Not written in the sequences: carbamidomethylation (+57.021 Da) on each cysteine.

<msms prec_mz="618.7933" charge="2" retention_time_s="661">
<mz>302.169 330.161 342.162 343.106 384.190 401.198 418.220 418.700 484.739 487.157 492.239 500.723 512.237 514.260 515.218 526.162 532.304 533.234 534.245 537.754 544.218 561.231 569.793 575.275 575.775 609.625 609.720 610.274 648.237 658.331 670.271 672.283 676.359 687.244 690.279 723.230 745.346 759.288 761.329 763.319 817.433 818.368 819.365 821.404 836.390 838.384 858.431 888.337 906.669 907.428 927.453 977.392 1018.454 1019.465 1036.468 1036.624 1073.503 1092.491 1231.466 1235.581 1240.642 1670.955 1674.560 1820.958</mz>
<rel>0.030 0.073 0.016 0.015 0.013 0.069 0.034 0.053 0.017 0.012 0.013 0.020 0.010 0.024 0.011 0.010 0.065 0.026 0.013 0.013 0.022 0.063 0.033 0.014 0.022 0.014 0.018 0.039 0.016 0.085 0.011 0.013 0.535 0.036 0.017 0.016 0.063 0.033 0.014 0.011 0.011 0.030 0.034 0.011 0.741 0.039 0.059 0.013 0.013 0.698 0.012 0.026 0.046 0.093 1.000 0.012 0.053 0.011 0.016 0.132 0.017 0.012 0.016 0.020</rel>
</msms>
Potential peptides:
#1 SIEACGSGSGAIK (near certain, 99%)
Modified residues: only the fixed ones | Chemical formula: C49H85N15O20S | Precursor error: -7.7 ppm | Explained intensity: 75% | Bond coverage: 7 of 12 | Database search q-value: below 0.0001 | From protein: Peptidyl-prolyl cis-trans isomerase (PDIGIT_LOCUS7864, A0A9W4UH55) | Position in protein: 197-209
Identified fragments:
302.169  a3
330.161  b3
401.198  b4
418.700  y9²⁺
532.304  y6
533.234  a5
561.231  b5
575.275  y12²⁺
610.274  precursor-NH3²⁺
676.359  y8
818.368  y9-H2O
819.365  y9-NH3
836.390  y9
888.337  b10-H2O
907.428  y10
977.392  b11
1018.454  y11-H2O
1036.468  y11

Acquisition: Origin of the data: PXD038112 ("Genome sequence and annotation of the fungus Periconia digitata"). This sample is of Periconia digitata origin. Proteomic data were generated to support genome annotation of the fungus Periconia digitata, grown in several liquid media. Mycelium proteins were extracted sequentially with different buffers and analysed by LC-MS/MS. Conditions of this sample: strain: Y3 (CNCM I-4278); material: mycelium. Digestion of the proteins employed trypsin. The instrument was timsTOF Pro.